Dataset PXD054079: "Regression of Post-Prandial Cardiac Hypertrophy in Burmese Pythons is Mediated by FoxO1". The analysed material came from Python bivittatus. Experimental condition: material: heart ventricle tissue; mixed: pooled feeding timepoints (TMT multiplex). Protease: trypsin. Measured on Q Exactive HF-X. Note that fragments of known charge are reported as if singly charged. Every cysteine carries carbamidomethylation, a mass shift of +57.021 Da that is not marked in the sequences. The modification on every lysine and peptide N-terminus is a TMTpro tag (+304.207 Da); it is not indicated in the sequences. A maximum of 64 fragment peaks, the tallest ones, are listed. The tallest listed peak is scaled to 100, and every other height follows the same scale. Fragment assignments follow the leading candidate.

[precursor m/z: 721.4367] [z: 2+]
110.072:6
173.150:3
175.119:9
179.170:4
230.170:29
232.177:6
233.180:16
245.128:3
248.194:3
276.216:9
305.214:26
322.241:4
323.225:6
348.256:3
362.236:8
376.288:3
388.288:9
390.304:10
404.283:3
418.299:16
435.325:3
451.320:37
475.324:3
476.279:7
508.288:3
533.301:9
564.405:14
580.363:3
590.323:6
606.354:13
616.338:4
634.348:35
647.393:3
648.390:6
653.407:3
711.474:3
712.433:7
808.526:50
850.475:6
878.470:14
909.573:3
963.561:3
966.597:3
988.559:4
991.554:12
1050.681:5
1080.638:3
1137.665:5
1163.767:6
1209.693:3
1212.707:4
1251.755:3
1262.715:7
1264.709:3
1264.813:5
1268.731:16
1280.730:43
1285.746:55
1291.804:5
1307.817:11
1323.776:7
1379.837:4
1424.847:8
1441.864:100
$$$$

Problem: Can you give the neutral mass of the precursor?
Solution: First m/z − 1.00728, then × 2: 1440.859 Da.

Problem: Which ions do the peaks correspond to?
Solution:
451.320  y1 +K
564.405  y2 +L
711.474  y3 +F
808.526  y4 +P
909.573  y5 +T
966.597  y6 +G
1080.638  y7 +N
362.236  b1 +G
476.279  b2 +N
533.301  b3 +G
634.348  b4 +T
878.470  b6 +PF
991.554  b7 +L
616.338  b4-H2O
606.354  a4
850.475  a6
963.561  a7
712.433  precursor-H2O++
1441.864  precursor
305.214  intact tag

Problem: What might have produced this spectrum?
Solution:
1) GNGTPFLK (secure)

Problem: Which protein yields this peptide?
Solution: Complement component C8 beta chain (C8B, A0A9F5J9Q6), residues 508 to 515.